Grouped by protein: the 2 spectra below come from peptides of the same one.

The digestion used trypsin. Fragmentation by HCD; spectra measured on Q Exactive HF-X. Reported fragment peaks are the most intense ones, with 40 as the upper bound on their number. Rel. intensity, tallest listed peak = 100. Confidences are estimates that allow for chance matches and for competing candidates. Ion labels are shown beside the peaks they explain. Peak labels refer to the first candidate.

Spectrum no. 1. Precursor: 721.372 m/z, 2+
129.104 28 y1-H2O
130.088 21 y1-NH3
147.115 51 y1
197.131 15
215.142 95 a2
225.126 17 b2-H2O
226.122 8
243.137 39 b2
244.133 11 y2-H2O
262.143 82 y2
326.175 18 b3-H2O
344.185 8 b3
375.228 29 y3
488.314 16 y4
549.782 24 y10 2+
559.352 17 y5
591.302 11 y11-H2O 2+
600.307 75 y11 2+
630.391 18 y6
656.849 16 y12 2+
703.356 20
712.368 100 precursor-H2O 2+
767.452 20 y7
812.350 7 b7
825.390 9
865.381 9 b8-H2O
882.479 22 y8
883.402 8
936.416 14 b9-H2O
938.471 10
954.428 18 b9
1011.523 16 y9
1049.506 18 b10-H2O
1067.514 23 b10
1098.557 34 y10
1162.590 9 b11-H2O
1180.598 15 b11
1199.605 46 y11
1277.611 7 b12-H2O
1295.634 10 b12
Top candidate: ELTSEDHAALIDK
Confidence in the match: 99%
Other candidates: nothing close

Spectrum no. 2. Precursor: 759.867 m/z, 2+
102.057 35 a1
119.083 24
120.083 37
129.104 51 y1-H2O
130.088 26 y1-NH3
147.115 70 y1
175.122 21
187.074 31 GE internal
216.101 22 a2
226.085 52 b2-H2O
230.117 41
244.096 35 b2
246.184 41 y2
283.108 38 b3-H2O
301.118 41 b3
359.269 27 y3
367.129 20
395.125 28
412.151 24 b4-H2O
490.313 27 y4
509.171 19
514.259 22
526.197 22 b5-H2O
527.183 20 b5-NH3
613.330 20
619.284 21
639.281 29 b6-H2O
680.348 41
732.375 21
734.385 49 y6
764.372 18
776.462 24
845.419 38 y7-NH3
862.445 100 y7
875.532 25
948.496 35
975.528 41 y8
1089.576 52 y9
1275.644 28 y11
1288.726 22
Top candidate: ENGENIQDEMLVK
Confidence in the match: 99%
Other candidates: nothing close

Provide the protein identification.
ATP synthase subunit b (atpF, A0AAW9JYK0, Carnobacterium maltaromaticum).

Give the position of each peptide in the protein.
ENGENIQDEMLVK (89-101), ELTSEDHAALIDK (147-159).

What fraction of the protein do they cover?
The peptides include 26 of the 168 residues of the protein (15%).